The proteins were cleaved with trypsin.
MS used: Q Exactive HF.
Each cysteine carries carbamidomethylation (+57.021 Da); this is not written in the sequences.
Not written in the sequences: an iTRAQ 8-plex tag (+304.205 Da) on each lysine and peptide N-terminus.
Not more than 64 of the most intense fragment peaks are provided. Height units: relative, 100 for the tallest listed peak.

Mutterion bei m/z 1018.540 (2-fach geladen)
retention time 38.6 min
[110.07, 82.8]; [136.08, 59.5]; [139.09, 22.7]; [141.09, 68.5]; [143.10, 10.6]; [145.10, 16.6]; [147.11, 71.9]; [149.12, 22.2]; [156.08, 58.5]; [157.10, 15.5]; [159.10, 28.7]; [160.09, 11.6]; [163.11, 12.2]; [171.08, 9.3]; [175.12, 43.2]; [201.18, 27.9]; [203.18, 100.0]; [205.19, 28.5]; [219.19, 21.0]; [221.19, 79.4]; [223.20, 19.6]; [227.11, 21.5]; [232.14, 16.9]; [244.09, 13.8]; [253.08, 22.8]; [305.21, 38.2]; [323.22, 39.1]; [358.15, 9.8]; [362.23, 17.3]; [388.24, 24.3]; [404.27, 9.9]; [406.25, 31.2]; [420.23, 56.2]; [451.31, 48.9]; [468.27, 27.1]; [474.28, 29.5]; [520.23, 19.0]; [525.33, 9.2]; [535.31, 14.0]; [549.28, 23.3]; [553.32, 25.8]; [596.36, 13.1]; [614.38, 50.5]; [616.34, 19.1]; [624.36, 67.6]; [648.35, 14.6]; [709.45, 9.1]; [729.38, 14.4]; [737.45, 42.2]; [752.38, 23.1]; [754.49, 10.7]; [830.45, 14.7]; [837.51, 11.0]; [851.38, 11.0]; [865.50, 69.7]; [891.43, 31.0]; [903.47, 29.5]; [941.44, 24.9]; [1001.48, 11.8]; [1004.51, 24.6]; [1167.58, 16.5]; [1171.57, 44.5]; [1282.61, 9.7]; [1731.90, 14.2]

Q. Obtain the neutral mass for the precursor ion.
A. Taking the proton mass 1.00728 off the m/z and then multiplying by 2 gives 2035.065 Da.

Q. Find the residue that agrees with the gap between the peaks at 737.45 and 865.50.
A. Delta = 128.05; match: glutamine (Q) (residue mass 128.06).

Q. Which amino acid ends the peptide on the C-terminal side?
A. Lysine, K.

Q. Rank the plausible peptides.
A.
1. TFALQPEDTDYK	confident

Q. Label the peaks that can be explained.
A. y1 = 451.31, y2 = 614.38, y4 = 830.45, y7 = 1171.57, b1 = 406.25, b2 = 553.32, b3 = 624.36, b4 = 737.45, b5 = 865.50, y8-NH3 = 1282.61, b2-H2O = 535.31, a2 = 525.33, a3 = 596.36, a4 = 709.45, a5 = 837.51, immonium Y = 136.08

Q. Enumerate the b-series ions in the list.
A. b1, b2, b3, b4 and b5.